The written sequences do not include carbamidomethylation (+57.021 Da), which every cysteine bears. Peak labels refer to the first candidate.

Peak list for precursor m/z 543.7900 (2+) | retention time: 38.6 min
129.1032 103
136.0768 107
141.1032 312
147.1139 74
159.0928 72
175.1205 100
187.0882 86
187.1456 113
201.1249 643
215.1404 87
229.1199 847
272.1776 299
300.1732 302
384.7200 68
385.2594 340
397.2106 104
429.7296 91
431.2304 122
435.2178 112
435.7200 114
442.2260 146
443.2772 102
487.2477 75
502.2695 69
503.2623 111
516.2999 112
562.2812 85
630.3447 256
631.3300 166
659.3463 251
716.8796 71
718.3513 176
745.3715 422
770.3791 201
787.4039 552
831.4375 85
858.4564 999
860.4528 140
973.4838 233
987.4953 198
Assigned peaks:
175.12	y1 +R
385.26	y3 +PL
516.30	y4 +M
630.34	y5 +N
745.37	y6 +D
858.46	y7 +L
429.73	y7++
987.50	y8 +E
229.12	b2 +VE
201.12	a2
Interpretation: VELDNMPLR [probable]
Modified residues: none | Formula: C46H79N13O15S | Error: +10.6 ppm | Intensity explained: 47% | Neutral mass: 1085.565 Da

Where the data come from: The material is from Homo sapiens. Proteolysis was carried out with trypsin. Fragmentation by HCD.